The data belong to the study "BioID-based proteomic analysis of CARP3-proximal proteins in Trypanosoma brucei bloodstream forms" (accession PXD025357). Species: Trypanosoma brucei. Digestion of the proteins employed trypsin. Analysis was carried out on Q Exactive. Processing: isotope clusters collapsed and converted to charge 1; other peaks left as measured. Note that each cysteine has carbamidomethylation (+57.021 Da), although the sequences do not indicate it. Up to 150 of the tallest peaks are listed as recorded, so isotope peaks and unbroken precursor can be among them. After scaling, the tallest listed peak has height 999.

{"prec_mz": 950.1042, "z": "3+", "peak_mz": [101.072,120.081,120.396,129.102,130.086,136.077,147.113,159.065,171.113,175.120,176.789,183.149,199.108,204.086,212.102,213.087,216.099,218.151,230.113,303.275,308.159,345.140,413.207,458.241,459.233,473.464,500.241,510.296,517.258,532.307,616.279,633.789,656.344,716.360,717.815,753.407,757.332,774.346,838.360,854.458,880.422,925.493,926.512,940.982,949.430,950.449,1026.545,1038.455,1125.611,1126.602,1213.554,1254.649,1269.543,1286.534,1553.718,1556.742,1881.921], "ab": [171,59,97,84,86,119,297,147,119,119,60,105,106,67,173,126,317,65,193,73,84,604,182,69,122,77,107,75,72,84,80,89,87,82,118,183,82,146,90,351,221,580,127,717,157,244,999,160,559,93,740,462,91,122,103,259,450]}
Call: TPIM[+15.9949]GSIGDQQSALFGNM[+15.9949]CFEKGEAK - 0.90
Mods: oxidation on M4 and oxidation on M18; Elemental formula: C120H190N32O42S3; Monoisotopic mass: 2847.2878 Da; Explained intensity: 21%; Bond coverage: 8 of 25; Protein's organism: Trypanosoma brucei; Residues the ladder does not order: T1-P2, I3-M4, G5-I7, D9-F15, G16-E21, K22-E24
Peaks accounted for: 101.07 imm(Q), 120.08 imm(F), 129.10 y1-H2O, 130.09 y1-NH3, 147.11 y1, 171.11 a2, 199.11 b2, 218.15 y2, 459.23 b4, 532.31 y5, 716.36 b7, 1038.46 y18^2, 1213.55 b12-H2O, 1269.54 y11-NH3, 1286.53 y11